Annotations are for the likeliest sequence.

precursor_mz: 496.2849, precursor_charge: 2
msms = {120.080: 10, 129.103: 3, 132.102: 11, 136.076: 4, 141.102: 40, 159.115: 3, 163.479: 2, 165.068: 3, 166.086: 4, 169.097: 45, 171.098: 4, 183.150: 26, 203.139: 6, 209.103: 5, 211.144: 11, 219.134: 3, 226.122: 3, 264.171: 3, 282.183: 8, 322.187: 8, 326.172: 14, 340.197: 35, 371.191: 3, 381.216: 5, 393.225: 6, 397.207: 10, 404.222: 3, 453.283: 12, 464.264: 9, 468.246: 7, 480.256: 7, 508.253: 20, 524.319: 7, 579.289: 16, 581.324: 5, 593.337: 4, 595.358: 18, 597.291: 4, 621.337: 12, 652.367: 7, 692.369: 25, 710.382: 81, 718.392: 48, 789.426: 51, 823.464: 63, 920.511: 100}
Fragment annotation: y9 (920.511), y7 (710.382), y8 (823.464), b8 (789.426), b2 (169.097), a2 (141.102), y3 (340.197), internal PL-28 (183.150), y7-18 (692.369), y6 (595.358), internal PLD (326.172), y4 (453.283), y1 (132.102), internal PL (211.144), b4 (397.207), y3-18 (322.187), b3 (282.183), b5 (468.246), y5 (524.319), b7 (652.367), y2 (203.139), internal AALH (393.225), internal HA (209.103), internal LDAA (371.191), b3-18 (264.171)
Possible identities:
- APLDAALHAL (confidence 99%)
Modified residues: none
Bonds covered: 9 of 9
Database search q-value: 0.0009
Protein: Interferon-induced 35 kDa protein (IFI35, P80217)
Protein's organism: Homo sapiens
Order taken from the database: none

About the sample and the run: Species of origin: Homo sapiens. Sample details: strain: C1R.B*07:02; material: B-lymphoblastoid cells; genotype: transfected with HLA-B*07:02; treatment: uninfected; extract: HLA class I peptides immunopurified with W6/32 antibody; fraction: pool 4. Digestion protocol: none (no protease). MS instrument: Q Exactive.